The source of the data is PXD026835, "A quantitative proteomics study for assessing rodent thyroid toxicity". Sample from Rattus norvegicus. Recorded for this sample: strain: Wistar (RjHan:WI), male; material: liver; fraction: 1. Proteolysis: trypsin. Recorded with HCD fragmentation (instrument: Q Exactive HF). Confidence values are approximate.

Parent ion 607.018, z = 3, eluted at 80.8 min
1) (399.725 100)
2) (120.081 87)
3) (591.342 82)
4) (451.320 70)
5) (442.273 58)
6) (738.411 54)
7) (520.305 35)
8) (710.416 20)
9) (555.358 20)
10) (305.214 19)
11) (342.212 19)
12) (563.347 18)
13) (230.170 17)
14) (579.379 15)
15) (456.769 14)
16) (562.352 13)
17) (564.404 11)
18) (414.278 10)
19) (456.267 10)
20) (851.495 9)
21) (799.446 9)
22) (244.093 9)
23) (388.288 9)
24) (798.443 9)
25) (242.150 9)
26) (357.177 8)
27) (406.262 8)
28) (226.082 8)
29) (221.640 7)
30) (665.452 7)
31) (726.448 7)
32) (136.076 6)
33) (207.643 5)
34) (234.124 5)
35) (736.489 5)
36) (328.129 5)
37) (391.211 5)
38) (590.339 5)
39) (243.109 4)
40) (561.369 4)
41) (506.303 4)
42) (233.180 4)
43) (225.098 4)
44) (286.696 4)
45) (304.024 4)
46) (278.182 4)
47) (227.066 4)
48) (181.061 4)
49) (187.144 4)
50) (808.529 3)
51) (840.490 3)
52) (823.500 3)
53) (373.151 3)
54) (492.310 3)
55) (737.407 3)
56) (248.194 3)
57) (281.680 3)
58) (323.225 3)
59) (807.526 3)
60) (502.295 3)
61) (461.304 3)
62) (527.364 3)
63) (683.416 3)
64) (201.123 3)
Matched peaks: y1 = 451.320, y2 = 579.379, y3 = 726.448, y4 = 840.490, b1 = 406.262, b2 = 520.305, b3 = 591.342, b4 = 738.411, b5 = 851.495, y2-H2O = 561.369, y2-NH3 = 562.352, y2-NH3^2 = 281.680, b2-H2O = 502.295, a2 = 492.310, a3 = 563.347, a4 = 710.416, a5 = 823.500, internal LQ = 242.150, internal QN = 243.109, imm. F = 120.081, tag ion = 305.214
Ranking:
1) (+304.21)-TNAFLQNFQK(+304.21), confident, 99%
PTMs: a TMTpro tag on the N-terminus and a TMTpro tag on K10 | Explained intensity: 52% | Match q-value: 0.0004 | Measured neutral mass: 1818.032 Da
Probably co-isolated: (+304.21)-HIQDIVAATLK(+304.21), 3+, precursor 606.38. Ions: b2 = 555.358, y2 = 564.404, y3 = 665.452, b3 = 683.416, y4 = 736.489, b4 = 798.443, y5 = 807.526